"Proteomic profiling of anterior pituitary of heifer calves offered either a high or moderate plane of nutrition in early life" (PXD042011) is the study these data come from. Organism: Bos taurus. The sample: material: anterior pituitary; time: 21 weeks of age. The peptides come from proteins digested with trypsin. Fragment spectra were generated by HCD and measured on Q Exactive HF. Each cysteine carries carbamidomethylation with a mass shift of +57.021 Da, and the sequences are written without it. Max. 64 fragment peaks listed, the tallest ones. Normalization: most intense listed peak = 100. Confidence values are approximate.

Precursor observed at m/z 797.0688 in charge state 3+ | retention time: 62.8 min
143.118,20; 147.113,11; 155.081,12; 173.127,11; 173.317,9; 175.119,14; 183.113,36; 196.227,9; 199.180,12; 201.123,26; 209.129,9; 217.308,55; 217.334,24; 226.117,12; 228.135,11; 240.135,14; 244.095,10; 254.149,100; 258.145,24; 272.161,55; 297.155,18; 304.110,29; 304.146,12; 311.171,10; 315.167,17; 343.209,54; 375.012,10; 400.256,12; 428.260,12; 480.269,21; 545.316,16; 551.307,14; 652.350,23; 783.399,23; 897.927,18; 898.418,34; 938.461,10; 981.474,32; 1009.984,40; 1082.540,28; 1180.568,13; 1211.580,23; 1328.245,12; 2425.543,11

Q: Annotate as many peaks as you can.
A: 155.081 = internal-GP, 173.127 = a2, 175.119 = y1, 183.113 = b2-H2O, 201.123 = b2, 226.117 = internal-GPA, 228.135 = internal-NL, 240.135 = internal-SAV-H2O, 254.149 = b3-H2O, 258.145 = internal-SAV, 272.161 = b3, 315.167 = internal-SAVG, 343.209 = y3, 480.269 = y4, 551.307 = y5, 652.350 = y6, 783.399 = y7, 898.418 = y8, 981.474 = y20^2+, 1009.984 = y21^2+, 1082.540 = y10, 1211.580 = y11

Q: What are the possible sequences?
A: LSAVGPAGSGGPNLEALDMTAHPAR
Conf.: confident

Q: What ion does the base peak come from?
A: Assignment for m/z 254.149: b3-H2O, i.e. the first 3 residues (LSA), charge 1+ after loss of water.

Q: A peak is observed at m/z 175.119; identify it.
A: The signal at m/z 175.119 corresponds to y1, namely the last residue (R), charge 1+.